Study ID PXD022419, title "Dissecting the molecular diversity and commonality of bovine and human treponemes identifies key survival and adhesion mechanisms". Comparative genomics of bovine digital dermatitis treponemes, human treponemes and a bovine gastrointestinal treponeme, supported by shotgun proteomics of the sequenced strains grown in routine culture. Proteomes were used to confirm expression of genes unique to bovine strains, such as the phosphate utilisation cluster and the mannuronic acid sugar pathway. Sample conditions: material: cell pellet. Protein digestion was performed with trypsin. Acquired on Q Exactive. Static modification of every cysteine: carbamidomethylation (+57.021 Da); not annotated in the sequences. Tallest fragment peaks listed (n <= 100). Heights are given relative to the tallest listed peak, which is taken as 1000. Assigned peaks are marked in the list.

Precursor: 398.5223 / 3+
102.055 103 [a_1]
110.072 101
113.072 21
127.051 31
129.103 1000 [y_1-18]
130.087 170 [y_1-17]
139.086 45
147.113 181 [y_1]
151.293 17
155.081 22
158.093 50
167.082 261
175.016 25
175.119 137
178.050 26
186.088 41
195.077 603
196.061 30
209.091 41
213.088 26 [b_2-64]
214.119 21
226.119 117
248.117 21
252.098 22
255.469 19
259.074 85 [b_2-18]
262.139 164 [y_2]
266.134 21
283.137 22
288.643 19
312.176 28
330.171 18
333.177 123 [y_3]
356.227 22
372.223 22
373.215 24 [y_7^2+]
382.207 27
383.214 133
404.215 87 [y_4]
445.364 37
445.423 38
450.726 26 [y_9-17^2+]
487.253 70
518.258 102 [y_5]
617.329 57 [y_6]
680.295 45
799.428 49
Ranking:
* EM[Oxidation]GDKVNAADK - 99%
PTMs: oxidation on M2 | Chemical formula: C47H80N14O20S | Calculated mass: 1192.5394 Da | Share of listed intensity explained: 49% | Backbone bonds with an ion: 7 of 10 | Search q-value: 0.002 | Observed mass: 1192.545 Da | Order not fixed by the main ion series: E1-D4